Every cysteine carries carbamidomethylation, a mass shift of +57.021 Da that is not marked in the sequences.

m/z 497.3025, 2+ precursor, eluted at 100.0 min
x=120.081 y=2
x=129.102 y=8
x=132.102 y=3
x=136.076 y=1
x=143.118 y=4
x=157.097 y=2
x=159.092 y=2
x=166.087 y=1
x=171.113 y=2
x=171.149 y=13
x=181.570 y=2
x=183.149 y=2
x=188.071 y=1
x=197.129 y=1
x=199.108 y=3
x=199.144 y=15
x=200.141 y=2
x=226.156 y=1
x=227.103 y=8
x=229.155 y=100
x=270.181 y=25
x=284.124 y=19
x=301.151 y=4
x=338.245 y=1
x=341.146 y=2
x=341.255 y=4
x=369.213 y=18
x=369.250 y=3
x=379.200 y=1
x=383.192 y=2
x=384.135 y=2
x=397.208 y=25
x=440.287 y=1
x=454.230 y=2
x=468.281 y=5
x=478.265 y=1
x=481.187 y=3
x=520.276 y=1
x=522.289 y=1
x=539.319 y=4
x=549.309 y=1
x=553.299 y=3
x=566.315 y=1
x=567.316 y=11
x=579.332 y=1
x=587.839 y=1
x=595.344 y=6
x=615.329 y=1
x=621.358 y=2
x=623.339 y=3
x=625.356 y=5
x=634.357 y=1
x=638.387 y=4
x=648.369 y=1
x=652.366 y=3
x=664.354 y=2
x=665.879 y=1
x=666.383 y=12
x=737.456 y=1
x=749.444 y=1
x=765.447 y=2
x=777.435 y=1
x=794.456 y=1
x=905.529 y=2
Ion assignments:
132.102  y(1) +L
229.155  y(2) +P
625.356  y(6)
199.144  b(2) +VV
270.181  b(3) +A
369.250  b(4) +V
595.344  b(6) +PE
652.366  b(7) +G
765.447  b(8) +L
634.357  b(7)-H2O
171.149  a(2)
341.255  a(4)
737.456  a(8)
143.118  int. VA-CO
171.113  int. VA
197.129  int. VP
199.108  int. PE-CO
227.103  int. PE
284.124  int. PEG
383.192  int. VPEG
397.208  int. AVPE
Matches: {"VVAVPEGLPL": "99%"}
Modifications: none
Molecular formula: C47H80N10O13
Cleavages seen: 7 of 9
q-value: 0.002
Precursor neutral mass: 992.590 Da
Stretches of unproven order: P5-E6

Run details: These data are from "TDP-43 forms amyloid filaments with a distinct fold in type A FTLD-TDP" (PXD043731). Organism(s): Homo sapiens. Protease for the digest: chymotrypsin. Instrument: Orbitrap Eclipse, HCD.